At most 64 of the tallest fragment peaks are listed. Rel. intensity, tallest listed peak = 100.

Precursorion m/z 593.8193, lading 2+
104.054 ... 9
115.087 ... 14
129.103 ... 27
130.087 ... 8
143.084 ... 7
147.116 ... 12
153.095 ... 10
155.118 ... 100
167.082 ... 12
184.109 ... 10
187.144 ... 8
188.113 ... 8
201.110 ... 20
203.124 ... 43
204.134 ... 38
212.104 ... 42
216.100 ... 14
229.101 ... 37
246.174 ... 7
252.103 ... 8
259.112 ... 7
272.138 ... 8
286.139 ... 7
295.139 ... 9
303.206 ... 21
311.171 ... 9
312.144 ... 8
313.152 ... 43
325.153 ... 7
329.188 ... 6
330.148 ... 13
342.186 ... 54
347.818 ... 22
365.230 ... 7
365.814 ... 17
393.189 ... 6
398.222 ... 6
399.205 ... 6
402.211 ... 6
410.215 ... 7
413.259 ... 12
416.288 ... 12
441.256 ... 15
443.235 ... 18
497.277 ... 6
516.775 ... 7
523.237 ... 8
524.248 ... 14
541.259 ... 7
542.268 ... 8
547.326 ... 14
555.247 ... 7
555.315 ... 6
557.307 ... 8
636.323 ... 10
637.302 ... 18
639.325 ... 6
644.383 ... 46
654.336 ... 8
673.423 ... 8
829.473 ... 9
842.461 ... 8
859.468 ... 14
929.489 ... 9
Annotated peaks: 204.13 = y2, 303.21 = y3, 416.29 = y4, 547.33 = y5, 644.38 = y6, 859.47 = y8, 129.10 = y1-H2O, 130.09 = y1-NH3, 842.46 = y8-NH3, 203.12 = a2, 295.14 = int PNT-H2O, 313.15 = int PNT, 330.15 = int TPM, 342.19 = int PML, 441.26 = int PMLV, 443.24 = int TPML, 104.05 = imm M
Proposed peptides:
1. VMPNTPMLVGK, 0.99
PTMs: none | Formula: C52H91N13O14S2 | Precursor mass error: -0.8 ppm | Bond coverage: 6 of 10 | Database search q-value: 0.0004 | Order not shown by the fragments: V1-P3, N4-T5, G10-K11

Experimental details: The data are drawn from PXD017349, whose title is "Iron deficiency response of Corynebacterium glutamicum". Organism(s): Corynebacterium glutamicum ATCC 13032. Conditions of this sample: strain: ATCC 13032; genotype: wild type; material: cells; medium: glucose minimal medium; time: late exponential phase; treatment: regular iron; dose: 36 µM iron. Enzyme used for proteolysis: trypsin. Acquisition was done on TripleTOF 6600.